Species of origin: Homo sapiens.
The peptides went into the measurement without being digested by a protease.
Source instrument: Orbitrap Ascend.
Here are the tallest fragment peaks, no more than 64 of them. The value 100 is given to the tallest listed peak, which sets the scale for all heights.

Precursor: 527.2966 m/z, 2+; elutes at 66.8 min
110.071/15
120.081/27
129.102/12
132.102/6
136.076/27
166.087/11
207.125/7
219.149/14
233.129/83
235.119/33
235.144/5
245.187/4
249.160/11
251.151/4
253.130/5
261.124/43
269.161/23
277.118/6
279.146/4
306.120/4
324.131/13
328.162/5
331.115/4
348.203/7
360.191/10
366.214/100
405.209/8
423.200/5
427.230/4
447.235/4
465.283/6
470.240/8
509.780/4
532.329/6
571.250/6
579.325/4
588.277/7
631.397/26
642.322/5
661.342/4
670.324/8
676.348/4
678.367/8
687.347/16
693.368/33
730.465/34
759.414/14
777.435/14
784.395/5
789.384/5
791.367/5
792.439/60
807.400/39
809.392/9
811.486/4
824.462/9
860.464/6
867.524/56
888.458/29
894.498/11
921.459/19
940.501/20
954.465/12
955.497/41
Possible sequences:
1. GEHVVRMLL, near certain
Calculated monoisotopic mass: 1052.5801 Da
Precursor mass error: -1.4 ppm
Intensity explained: 18%
Bond coverage: 7 of 8
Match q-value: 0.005
Organism: Homo sapiens
Precursor neutral mass: 1052.579 Da
Ion assignments:
110.071: imm(H)
132.102: y1
245.187: y2
306.120: b3-18
324.131: b3
405.209: b7(2+)
423.200: b4
532.329: y4
631.397: y5
661.342: b6-17
678.367: b6
730.465: y6
867.524: y7
Another precursor seems to contribute: PYVNNVPHL [z=2] - b2 261.124, y2 269.161, b3 360.191, y3 366.214, y4 465.283, y5 579.325, b5 588.277, b6 687.347, y6 693.368, b7 784.395, y7 792.439, b8 921.459, y8 955.497